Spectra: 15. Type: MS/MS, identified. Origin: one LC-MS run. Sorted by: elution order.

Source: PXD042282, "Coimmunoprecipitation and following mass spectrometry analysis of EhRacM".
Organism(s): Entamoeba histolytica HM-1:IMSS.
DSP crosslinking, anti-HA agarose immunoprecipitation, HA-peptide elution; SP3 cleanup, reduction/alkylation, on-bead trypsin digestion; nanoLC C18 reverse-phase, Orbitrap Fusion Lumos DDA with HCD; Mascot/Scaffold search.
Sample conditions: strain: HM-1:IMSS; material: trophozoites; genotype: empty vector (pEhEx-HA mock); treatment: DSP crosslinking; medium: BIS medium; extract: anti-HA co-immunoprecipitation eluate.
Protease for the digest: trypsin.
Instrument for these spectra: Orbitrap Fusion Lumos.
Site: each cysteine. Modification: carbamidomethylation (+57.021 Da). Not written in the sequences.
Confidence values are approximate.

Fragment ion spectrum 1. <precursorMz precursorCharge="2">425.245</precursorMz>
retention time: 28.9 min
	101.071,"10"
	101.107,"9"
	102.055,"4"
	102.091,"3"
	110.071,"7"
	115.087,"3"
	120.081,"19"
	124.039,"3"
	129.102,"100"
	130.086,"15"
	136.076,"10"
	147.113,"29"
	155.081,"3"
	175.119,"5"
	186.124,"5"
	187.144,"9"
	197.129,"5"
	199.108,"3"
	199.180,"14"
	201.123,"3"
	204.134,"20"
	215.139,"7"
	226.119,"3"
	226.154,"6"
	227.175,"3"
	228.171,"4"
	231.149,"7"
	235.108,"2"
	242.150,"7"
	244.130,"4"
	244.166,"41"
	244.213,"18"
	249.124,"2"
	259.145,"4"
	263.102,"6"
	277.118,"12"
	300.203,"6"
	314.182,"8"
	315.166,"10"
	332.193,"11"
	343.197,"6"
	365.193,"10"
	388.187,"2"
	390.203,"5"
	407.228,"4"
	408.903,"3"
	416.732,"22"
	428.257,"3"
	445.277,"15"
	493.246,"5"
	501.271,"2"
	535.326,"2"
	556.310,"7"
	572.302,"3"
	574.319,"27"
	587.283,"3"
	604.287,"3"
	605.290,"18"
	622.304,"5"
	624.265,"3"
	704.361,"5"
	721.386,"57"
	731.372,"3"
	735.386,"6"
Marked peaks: y1 147.113, y2 204.134, y3 332.193, y4 445.277, y5 574.319, y6 721.386, y1-18 129.102, y1-17 130.086, y2-18 186.124, y3-18 314.182, y3-17 315.166, y5-18 556.310, y6-17 704.361, b2-17 259.145, b3-17 388.187, b4-17 501.271, a1 101.107, parent-17^2 416.732, int(FEL) 390.203, Q immonium 101.071, E immonium 102.055, F immonium 120.081
Candidate: KFELQGK
P(correct): 0.99
Order not shown by the fragments: none

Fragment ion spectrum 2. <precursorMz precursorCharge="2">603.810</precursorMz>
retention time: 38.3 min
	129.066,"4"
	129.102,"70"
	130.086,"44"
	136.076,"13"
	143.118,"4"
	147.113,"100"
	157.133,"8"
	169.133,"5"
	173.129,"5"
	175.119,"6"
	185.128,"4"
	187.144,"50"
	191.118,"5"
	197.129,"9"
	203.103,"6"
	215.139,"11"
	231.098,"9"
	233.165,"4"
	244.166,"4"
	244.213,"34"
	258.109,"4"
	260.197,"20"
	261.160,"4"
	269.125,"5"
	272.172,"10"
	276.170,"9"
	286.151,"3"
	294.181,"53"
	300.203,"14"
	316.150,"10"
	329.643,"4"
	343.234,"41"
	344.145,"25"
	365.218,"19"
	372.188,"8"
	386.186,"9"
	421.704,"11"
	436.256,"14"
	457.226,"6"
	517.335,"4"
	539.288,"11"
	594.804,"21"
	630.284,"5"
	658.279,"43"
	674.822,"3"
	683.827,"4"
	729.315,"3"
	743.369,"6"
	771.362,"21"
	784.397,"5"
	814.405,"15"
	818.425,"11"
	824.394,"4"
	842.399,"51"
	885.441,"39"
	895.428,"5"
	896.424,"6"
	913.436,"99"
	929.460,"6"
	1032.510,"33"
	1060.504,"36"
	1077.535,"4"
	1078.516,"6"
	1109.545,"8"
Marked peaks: y1 147.113, y2 294.181, y3 365.218, y4 436.256, y9^2 539.288, b2 286.151, b5 658.279, b5^2 329.643, b6 771.362, b6^2 386.186, b7 842.399, b7^2 421.704, b8 913.436, b8^2 457.226, b9 1060.504, y1-18 129.102, y1-17 130.086, y2-18 276.170, b2-17 269.125, b7-18 824.394, b8-18 895.428, a5 630.284, a6 743.369, a7 814.405, a8 885.441, a9 1032.510, parent-18^2 594.804, int(IA-28) 157.133, int(IA) 185.128, b8-18 isotope 896.424
Candidate: ERENEIAAFK
P(correct): 0.99
Protein: Unconventional myosin IB (EHI_110810, C4LUC7)
Species: Entamoeba histolytica
Order not shown by the fragments: E3-E5

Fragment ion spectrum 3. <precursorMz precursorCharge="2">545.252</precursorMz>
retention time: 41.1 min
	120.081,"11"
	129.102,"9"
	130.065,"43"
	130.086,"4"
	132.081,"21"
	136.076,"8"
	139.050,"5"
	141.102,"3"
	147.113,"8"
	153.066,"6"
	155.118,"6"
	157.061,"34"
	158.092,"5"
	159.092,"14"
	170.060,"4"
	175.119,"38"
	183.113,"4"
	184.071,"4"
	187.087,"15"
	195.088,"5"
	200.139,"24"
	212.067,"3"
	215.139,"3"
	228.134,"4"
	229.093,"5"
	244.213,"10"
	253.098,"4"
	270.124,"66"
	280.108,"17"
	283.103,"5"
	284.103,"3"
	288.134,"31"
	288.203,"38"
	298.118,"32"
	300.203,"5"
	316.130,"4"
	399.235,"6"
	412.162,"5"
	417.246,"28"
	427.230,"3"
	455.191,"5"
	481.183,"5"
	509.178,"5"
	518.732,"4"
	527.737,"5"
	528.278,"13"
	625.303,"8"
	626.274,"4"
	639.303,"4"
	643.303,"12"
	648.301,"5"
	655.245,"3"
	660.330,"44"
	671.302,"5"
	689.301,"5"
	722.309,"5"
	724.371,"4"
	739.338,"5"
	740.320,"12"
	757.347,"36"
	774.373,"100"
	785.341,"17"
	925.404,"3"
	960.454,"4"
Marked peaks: y1 175.119, y2 288.203, y3 417.246, y5 660.330, y6 774.373, y7 960.454, b2 316.130, y1-17 158.092, y3-18 399.235, y4-18 528.278, y5-17 643.303, y6-17 757.347, b2-18 298.118, b3-18 412.162, b5-18 655.245, a2 288.134, int(NN) 229.093, W immonium 159.092
Candidate: EWNNEELR
P(correct): 0.99
Protein: UDP-glucose:glycoprotein glucosyltransferase, putative (EHI_015280, C4M0W6)
Species: Entamoeba histolytica
Order not shown by the fragments: N4-E5

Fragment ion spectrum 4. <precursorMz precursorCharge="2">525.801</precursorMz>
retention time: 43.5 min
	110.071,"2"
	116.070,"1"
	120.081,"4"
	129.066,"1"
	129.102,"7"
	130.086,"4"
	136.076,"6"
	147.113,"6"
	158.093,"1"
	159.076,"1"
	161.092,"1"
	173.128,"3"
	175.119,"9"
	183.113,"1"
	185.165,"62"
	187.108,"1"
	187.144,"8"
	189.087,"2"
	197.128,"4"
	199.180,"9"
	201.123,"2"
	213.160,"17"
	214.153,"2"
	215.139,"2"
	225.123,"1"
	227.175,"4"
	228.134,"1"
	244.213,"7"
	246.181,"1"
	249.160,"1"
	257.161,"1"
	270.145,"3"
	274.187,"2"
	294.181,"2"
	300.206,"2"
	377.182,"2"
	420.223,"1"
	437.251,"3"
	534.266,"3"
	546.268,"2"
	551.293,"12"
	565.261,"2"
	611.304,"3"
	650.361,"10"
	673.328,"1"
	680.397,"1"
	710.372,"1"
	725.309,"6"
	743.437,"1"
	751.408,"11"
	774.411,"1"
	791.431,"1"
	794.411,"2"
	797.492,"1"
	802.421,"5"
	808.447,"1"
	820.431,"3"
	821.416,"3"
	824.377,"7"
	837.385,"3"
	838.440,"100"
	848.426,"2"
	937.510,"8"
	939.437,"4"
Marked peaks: y1 175.119, y2 274.187, y3 437.251, y4 551.293, y5 650.361, y6 751.408, y7 838.440, y8 937.510, b2 213.160, y1-17 158.093, y2-17 257.161, y3-17 420.223, y4-17 534.266, y7-18 820.431, y7-17 821.416, a2 185.165, int(ST-28) 161.092, int(TV-28) 173.128, int(TV-18) 183.113, int(VS) 187.108, int(ST) 189.087, int(TV) 201.123, int(VNY) 377.182, Y immonium 136.076
Candidate: LVSTVNYVR
P(correct): 0.99
Protein: Wntless-like transmembrane domain-containing protein (EHI_137920, C4LZF3)
Species: Entamoeba histolytica
Order not shown by the fragments: none

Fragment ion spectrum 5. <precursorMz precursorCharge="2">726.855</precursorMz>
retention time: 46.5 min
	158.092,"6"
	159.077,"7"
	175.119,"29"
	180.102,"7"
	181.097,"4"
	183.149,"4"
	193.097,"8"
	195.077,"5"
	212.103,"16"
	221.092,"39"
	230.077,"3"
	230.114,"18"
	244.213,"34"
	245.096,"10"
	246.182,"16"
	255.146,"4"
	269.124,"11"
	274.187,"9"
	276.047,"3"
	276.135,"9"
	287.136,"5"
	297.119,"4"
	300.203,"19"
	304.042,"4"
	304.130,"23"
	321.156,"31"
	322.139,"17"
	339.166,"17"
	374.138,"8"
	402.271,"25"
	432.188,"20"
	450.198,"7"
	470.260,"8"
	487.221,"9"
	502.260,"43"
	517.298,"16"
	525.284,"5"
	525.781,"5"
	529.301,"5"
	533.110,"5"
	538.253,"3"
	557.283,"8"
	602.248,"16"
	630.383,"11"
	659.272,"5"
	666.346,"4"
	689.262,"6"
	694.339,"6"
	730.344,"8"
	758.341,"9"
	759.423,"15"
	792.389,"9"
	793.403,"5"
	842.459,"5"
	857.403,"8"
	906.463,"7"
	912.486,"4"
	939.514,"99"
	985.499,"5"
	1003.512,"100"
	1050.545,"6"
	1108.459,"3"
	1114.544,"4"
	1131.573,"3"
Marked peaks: y2 246.182, y4 402.271, y5 517.298, y6 630.383, y7 759.423, y8 906.463, y9 1003.512, y9^2 502.260, y10 1131.573, b2 221.092, b3 322.139, b4 450.198, b10 1108.459, y8-64 842.459, y9-64 939.514, y9-18 985.499, y9-64^2 470.260, y10-17 1114.544, y10-18^2 557.283, b3-18 304.130, b4-18 432.188, a2 193.097, int(GT) 159.077, int(TQ-18) 212.103, int(TQ) 230.114, int(PM[+15.9949]) 245.096, int(GTQ-18) 269.124, int(GTQ) 287.136, int(PM[+15.9949]E) 374.138, int(PM[+15.9949]EI) 487.221, int(PM[+15.9949]EID) 602.248, int(PM[+15.9949]EIDG) 659.272
Candidate: YGTQPM[+15.9949]EIDGVVK
P(correct): 0.99
Order not shown by the fragments: Y1-G2, V12-K13

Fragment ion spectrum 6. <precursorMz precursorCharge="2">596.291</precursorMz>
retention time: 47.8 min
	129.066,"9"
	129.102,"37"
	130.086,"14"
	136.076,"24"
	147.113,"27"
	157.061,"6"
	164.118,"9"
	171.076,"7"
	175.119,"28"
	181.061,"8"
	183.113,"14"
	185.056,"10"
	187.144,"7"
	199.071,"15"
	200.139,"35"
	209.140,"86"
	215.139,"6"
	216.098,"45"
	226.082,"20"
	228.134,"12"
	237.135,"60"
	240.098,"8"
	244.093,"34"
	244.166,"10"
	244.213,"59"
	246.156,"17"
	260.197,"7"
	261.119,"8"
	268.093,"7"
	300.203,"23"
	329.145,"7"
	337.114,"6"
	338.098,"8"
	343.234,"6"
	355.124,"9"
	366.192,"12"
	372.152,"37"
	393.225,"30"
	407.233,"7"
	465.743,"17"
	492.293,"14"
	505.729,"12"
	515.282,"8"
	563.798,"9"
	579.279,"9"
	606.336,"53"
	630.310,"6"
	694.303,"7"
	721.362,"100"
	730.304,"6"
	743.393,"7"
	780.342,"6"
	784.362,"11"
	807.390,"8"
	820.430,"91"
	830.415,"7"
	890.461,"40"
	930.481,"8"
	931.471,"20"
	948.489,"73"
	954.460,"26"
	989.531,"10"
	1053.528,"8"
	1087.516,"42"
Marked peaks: y1 175.119, y2 246.156, y3 393.225, y4 492.293, y5 606.336, y6 721.362, y7 820.430, y8 948.489, b2 244.093, b3 372.152, y8-18 930.481, y8-17 931.471, y8-18^2 465.743, b2-18 226.082, b3-17 355.124, a2 216.098, int(QV-28) 200.139, int(QV) 228.134, int(VDN) 329.145
Candidate: NEQVDNVFAR
P(correct): 0.99
Protein: LIM zinc finger domain containing protein (EHI_161940, C4M6N7)
Species: Entamoeba histolytica
Order not shown by the fragments: N1-E2
Further peaks fit a co-eluting peptide: HVFLDGDM[+15.9949]LK [z=2] - y1 147.113, b2 237.135, y2 260.197, y3 407.233, y5 579.279, y6 694.303, b7 784.362, y7 807.390, y8 954.460, y9 1053.528

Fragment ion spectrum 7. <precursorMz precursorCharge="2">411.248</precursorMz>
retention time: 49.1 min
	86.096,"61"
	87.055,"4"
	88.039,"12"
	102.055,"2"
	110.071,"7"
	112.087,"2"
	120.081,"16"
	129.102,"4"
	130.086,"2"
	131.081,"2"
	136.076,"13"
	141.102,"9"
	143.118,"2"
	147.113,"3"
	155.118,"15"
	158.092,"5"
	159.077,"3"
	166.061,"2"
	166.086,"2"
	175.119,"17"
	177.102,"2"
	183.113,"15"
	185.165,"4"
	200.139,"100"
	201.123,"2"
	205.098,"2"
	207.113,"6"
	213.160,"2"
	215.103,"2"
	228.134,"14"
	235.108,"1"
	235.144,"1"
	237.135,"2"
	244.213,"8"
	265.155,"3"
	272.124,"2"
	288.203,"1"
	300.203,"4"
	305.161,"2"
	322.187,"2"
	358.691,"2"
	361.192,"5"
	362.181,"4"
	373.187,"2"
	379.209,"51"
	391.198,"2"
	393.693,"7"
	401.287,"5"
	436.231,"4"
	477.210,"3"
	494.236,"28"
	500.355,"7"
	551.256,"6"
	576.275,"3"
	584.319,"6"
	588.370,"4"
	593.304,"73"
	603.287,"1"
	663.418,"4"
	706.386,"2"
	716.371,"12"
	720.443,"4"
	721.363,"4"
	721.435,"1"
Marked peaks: y1 175.119, y2 288.203, y3 401.287, y4 500.355, y5 663.418, y6 720.443, b2 159.077, y1-17 158.092, a2 131.081, L/I immonium 86.096, R-17 immonium 112.087, Y immonium 136.076
Candidate: TGYVILR
P(correct): 0.99
Protein: Ferric oxidoreductase domain-containing protein (EHI_170000, C4M1C2)
Species: Entamoeba histolytica
Order not shown by the fragments: none
Further peaks fit a co-eluting peptide: NIVDGFR [z=2] - b2 228.134, y2 322.187, y3 379.209, y4 494.236, y5 593.304, y6 706.386

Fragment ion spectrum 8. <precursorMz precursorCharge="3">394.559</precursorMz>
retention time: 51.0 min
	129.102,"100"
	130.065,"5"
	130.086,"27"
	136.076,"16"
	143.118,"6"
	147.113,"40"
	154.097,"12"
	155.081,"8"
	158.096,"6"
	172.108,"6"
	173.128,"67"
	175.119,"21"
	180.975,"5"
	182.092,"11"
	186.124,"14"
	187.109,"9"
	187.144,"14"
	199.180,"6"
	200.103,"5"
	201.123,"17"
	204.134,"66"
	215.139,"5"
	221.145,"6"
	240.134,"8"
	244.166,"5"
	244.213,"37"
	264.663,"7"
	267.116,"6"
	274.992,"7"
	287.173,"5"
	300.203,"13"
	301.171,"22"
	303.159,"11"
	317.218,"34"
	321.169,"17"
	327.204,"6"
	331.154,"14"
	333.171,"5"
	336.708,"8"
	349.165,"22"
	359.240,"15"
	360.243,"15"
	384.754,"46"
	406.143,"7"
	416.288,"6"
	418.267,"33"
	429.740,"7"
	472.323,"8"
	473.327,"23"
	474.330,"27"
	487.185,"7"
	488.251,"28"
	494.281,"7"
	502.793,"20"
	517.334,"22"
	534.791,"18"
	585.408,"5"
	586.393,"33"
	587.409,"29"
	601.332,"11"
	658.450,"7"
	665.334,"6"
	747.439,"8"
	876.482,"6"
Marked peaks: y1 147.113, y2 204.134, y3 317.218, y4 418.267, y5 517.334, y9^2 534.791, b5 665.334, b5^2 333.171, y1-18 129.102, y1-17 130.086, y2-18 186.124, y2-17 187.109, y4-17^2 201.123, y7-64 747.439, y8-64 876.482, y9-64^2 502.793, b5-64 601.332
Candidate: IKEFM[+15.9949]VTLGK
P(correct): 0.99
Protein: Pleckstrin homology (PH) domain containing protein (EHI_117920, C4LYX6)
Species: Entamoeba histolytica
Order not shown by the fragments: K2-M5

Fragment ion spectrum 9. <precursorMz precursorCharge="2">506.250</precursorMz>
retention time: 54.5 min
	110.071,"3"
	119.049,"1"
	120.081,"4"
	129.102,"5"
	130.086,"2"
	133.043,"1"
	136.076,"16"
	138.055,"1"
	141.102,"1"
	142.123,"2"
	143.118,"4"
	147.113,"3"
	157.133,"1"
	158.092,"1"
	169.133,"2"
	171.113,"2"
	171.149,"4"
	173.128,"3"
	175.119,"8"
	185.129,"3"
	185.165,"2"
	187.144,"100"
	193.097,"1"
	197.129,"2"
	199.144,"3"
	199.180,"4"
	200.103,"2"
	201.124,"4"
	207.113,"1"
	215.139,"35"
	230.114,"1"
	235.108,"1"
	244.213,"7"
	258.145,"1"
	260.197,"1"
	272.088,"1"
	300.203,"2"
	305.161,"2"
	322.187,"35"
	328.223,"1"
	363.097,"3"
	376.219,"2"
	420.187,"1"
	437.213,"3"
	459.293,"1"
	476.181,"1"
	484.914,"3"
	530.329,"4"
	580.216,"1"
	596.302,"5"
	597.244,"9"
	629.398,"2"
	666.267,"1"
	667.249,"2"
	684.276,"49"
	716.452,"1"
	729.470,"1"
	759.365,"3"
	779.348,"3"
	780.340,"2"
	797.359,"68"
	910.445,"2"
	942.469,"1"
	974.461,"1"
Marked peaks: y1 175.119, y2 322.187, y3 437.213, y4 597.244, y5 684.276, y6 797.359, y7 910.445, b2 215.139, b3 328.223, y1-17 158.092, y2-17 305.161, y3-17 420.187, y4-17 580.216, y5-18 666.267, y5-17 667.249, y6-18 779.348, y6-17 780.340, b2-18 197.129, a2 187.144, int(LS-28) 173.128, int(LS) 201.124, int(SCD) 363.097, int(LSCD) 476.181, F immonium 120.081, C(cam) immonium 133.043
Candidate: TLLSCDFR
P(correct): 0.99
Order not shown by the fragments: none

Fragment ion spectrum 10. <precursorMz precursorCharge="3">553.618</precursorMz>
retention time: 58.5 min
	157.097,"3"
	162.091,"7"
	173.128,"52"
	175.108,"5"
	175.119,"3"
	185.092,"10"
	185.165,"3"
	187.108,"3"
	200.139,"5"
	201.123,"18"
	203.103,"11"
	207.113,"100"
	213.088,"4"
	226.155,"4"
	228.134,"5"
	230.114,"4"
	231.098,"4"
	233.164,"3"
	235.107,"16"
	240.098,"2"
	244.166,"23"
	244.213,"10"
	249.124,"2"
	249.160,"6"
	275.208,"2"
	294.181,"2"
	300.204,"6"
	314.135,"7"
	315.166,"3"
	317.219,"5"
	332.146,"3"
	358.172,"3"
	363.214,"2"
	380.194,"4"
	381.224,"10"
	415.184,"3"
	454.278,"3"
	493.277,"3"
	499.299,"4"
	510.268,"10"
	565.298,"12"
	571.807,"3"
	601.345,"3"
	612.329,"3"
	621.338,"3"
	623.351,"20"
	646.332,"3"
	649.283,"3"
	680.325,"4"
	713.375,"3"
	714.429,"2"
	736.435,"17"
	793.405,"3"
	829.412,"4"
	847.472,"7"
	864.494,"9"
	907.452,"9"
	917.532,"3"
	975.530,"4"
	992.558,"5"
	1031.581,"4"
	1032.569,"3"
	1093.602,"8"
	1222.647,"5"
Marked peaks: y2 244.166, y3 381.224, y4 510.268, y5 623.351, y6 736.435, y7 864.494, y8 992.558, y9 1093.602, y10 1222.647, b2 235.107, y2-18 226.155, y3-18 363.214, y7-17 847.472, y8-17 975.530, b6-18 649.283, a2 207.113, int(TT-28) 175.108, int(TT-18) 185.092, int(TT) 203.103, int(TE-18) 213.088, int(TQ) 230.114, int(TE) 231.098, int(FT) 249.124, int(TTE-18) 314.135, int(TTE) 332.146, int(TQQ) 358.172, int(LEH) 380.194, int(LLEH) 493.277
Candidate: SFTTETQQLLEHPK
P(correct): 0.99
Protein: Zinc transporter, putative (EHI_069990, C4MA64)
Species: Entamoeba histolytica
Order not shown by the fragments: S1-F2, P13-K14
Further peaks fit a co-eluting peptide: SLNIDPSSFK [z=2] - b2 201.123, y2 294.181, b3 315.166, y5 565.298, y6 680.325, y7 793.405, y8 907.452

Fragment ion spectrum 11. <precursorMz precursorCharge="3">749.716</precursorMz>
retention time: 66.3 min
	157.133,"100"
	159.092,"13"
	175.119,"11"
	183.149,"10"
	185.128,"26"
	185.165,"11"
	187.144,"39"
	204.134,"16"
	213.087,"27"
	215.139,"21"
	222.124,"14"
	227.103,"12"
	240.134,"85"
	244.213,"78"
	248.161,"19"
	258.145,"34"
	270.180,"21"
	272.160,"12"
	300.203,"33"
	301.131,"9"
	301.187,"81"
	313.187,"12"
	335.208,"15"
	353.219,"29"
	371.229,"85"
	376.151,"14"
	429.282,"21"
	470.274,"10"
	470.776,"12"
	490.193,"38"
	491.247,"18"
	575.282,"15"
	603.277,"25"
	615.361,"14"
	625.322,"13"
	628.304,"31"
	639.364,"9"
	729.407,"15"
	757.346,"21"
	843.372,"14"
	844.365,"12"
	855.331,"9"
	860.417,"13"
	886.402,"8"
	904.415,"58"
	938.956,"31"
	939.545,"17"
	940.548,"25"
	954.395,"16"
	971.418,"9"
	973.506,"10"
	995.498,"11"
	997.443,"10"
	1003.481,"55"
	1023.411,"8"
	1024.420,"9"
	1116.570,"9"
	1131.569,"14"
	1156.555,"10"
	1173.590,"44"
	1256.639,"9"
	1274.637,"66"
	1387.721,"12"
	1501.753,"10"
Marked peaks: y2 248.161, y4 491.247, y5 628.304, y6 757.346, y7 904.415, y8 1003.481, y9 1116.570, y10 1173.590, y11 1274.637, y12 1387.721, y13 1501.753, y16^2 938.956, y17^2 995.498, b2 258.145, b3 371.229, b7 860.417, b8 973.506, b10 1131.569, y7-18 886.402, y10-17 1156.555, b2-18 240.134, b3-18 353.219, int(IT-28) 187.144, int(PD) 213.087, int(IT) 215.139, int(GIV) 270.180, int(ITG) 272.160, int(PDY) 376.151, int(PDYN) 490.193, int(PDYNI) 603.277
Candidate: EKLPDYNITGIVFEHNETK
P(correct): 0.99
Protein: Zn-dependent peptidase, putative (EHI_124430, C4LZH9)
Species: Entamoeba histolytica
Order not shown by the fragments: E1-K2, P4-Y6, N16-E17, T18-K19

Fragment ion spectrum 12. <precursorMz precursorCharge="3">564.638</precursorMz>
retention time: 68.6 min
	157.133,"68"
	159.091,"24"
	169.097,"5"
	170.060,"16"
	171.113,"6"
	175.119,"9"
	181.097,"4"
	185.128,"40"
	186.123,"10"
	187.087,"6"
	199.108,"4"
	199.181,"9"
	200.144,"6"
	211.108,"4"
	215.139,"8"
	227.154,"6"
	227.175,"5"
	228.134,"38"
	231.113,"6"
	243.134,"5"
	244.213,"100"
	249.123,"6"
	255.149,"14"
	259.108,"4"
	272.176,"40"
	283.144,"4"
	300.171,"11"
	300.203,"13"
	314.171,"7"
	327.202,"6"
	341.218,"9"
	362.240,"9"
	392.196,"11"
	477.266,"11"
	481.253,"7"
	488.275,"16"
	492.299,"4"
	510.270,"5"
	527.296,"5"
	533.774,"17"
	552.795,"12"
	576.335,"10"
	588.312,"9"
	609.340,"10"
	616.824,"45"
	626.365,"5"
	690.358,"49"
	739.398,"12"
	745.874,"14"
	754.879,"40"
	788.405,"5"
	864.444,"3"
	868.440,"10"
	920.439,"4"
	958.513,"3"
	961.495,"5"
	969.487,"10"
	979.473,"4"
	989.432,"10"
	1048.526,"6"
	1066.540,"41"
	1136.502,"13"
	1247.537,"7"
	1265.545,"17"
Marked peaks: y3 362.240, y4 477.266, y5 576.335, y6 739.398, y7 868.440, y8 969.487, y9 1066.540, y9^2 533.774, b2 300.171, b4 527.296, b5 626.365, y9-18 1048.526, b4-17 510.270, b5-17 609.340, a2 272.176, int(INV) 327.202, int(IIN) 341.218, W immonium 159.091
Candidate: WIINVPTEYVDSKK
P(correct): 0.99
Protein: ethanolamine kinase (EHI_152340, C4LSS1)
Species: Entamoeba histolytica
Order not shown by the fragments: W1-I2, I3-N4, S12-K14

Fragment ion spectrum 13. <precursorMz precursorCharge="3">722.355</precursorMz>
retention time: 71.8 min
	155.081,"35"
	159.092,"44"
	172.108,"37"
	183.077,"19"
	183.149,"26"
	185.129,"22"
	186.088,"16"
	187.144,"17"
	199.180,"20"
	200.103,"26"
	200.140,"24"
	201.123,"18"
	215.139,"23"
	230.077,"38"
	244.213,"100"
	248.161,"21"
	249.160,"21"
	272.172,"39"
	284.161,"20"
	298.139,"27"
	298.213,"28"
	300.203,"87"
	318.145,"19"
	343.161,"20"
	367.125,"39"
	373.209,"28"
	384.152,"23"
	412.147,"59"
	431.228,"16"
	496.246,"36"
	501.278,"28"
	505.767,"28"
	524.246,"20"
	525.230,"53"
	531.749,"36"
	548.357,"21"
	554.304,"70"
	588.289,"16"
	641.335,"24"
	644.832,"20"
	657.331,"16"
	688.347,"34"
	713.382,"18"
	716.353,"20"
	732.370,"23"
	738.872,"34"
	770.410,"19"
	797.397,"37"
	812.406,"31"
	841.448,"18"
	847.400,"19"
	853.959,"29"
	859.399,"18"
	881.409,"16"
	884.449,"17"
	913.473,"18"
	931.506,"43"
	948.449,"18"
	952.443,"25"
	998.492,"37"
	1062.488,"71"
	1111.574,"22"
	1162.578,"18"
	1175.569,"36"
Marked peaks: y2 248.161, y4 496.246, y6 732.370, y7 847.400, y8 948.449, y9 1062.488, y9^2 531.749, y10 1175.569, y10^2 588.289, y11^2 644.832, y12^2 688.347, y13^2 738.872, y14^2 812.406, b2 200.103, y8-64 884.449, y9-64 998.492, y10-64 1111.574, b2-17 183.077, b4-17 412.147, b5-18 524.246, b5-17 525.230, b8-18 859.399, a2 172.108, parent-18^3 716.353, int(DNL) 343.161
Candidate: QADNLFTSLINTDHVTM[+15.9949]TK
P(correct): 0.99
Protein: EH domain-containing protein (EHI_010300, C4LYS7)
Species: Entamoeba histolytica
Order not shown by the fragments: Q1-A2, D3-L5, H14-V15, T16-M17, T18-K19

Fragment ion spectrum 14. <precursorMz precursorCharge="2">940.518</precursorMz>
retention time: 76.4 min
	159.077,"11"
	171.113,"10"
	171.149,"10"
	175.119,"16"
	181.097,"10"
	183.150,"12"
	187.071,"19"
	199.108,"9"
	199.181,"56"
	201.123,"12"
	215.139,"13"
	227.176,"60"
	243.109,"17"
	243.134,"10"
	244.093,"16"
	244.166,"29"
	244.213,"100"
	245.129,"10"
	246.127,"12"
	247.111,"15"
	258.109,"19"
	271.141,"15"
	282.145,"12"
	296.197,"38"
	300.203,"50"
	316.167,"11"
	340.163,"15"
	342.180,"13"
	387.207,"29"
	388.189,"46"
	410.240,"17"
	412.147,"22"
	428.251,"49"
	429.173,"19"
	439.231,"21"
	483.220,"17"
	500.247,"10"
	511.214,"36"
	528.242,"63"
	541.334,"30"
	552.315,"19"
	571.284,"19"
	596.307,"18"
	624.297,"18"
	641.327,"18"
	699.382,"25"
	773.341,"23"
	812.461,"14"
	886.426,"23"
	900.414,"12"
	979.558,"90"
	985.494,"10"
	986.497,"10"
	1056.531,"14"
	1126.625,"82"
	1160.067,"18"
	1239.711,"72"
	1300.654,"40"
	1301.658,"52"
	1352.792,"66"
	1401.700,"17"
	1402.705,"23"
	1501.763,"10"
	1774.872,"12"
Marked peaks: y2 244.166, y4 428.251, y5 541.334, y9 979.558, y10 1126.625, y11 1239.711, y12 1352.792, b2 187.071, b3 258.109, b5 429.173, b6 528.242, b7 641.327, y4-18 410.240, b5-17 412.147, b6-17 511.214, b7-17 624.297, a2 159.077, a6 500.247, int(AGN) 243.109, int(GNV) 271.141, int(PSP) 282.145, int(PNQ) 340.163, int(NQV) 342.180, int(PNQV) 439.231, int(PNQVL) 552.315
Candidate: DAAGNVIIFPNQVLPSPK
P(correct): 0.99
Protein: DEAD/DEAH box helicase, putative (EHI_125170, C4M620)
Species: Entamoeba histolytica
Order not shown by the fragments: D1-A2, G4-N5, P10-V13, P15-S16, P17-K18

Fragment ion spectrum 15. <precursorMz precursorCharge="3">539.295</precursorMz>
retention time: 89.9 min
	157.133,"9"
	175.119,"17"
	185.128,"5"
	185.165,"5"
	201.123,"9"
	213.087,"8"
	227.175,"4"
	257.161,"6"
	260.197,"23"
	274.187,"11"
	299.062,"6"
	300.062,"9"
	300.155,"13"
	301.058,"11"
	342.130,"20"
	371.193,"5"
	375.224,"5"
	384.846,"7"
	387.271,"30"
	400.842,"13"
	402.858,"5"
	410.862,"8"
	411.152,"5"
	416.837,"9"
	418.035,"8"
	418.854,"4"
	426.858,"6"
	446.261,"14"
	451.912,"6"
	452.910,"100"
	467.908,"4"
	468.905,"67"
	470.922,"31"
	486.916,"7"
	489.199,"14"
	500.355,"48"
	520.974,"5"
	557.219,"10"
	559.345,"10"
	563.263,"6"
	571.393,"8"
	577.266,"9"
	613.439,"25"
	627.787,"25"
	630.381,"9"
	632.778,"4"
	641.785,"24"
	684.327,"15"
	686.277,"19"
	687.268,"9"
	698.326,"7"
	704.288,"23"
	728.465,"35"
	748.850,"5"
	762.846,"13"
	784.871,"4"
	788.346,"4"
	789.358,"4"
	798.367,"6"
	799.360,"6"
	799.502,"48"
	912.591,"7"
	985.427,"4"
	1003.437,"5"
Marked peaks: y1 175.119, y2 274.187, y3 387.271, y4 500.355, y5 613.439, y6 728.465, y7 799.502, y8 912.591, b5 557.219, b6 704.288, b9 1003.437, y2-17 257.161, b4-17 411.152, b6-18 686.277, b6-17 687.268, b7-18 799.360, b9-18 985.427, int(IAD) 300.155, int(PDE) 342.130, int(PDEF) 489.199
Candidate: QSPDEFIADILLVR
P(correct): 0.99
Protein: GPI transamidase component PIG-T (EHI_001830, C4M5J7)
Species: Entamoeba histolytica
Order not shown by the fragments: Q1-E5